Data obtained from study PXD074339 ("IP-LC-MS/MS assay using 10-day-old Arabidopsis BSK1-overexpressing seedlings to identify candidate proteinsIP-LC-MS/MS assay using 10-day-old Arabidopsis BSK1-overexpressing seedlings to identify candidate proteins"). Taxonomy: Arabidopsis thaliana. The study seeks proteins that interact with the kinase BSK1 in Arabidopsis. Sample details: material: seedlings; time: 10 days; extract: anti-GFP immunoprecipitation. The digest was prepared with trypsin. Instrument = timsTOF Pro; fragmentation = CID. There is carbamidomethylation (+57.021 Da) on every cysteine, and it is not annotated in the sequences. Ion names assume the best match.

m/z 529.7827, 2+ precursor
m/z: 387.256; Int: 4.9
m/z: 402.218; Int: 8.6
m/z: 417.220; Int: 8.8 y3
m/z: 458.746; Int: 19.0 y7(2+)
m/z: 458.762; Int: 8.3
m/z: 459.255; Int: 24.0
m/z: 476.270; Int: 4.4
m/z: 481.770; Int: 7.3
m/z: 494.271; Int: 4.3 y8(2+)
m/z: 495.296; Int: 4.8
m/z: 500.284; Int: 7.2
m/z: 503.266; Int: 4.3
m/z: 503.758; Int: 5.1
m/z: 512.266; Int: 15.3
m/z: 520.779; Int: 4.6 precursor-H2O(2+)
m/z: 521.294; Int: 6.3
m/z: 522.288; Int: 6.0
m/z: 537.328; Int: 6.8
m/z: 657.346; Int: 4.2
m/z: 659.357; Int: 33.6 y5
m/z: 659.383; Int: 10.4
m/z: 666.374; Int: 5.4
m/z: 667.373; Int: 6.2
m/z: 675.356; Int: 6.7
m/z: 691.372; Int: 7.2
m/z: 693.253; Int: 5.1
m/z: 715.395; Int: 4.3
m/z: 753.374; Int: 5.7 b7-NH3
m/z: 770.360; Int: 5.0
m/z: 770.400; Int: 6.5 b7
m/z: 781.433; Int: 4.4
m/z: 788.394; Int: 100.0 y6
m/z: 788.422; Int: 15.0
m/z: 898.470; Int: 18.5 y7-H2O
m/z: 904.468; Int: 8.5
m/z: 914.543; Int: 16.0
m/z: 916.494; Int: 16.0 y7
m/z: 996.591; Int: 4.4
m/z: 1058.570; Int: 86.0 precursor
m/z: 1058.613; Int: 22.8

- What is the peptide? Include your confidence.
  AAKEELQNR - 99%